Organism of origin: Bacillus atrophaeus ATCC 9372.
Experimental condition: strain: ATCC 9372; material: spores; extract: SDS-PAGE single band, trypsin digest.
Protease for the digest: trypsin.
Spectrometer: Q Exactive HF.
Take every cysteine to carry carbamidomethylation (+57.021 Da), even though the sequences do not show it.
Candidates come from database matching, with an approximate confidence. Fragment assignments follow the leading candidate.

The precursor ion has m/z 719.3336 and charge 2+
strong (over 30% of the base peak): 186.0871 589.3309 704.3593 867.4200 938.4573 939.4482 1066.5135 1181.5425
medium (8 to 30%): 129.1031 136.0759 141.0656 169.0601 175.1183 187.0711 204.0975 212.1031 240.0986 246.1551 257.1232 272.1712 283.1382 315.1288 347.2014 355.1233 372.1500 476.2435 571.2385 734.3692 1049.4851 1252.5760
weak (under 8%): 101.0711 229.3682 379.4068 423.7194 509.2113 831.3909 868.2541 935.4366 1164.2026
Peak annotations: y1 +R 175.1183, y2 +A 246.1551, y3 +T 347.2014, y4 +E 476.2435, y5 +L 589.3309, y6 +D 704.3593, y7 +Y 867.4200, y8 +A 938.4573, y9 +Q 1066.5135, y10 +D 1181.5425, y11 +A 1252.5760, b2 +AN 186.0871, b3 +A 257.1232, b4 +D 372.1500, b6 +QA 571.2385, y9-NH3 1049.4851, b2-NH3 169.0601, b3-NH3 240.0986, b4-NH3 355.1233, internal AD 187.0711, internal ADQ 315.1288, immonium Q 101.0711, immonium Y 136.0759
Shortlist:
1) ANADQAYDLETAR: confident, 99%
Mods: none | Formula: C59H92N18O24 | Theoretical neutral mass: 1436.6532 Da | Error: -0.4 ppm | Bond coverage: 11 of 12 | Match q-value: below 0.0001 | Neutral mass: 1436.653 Da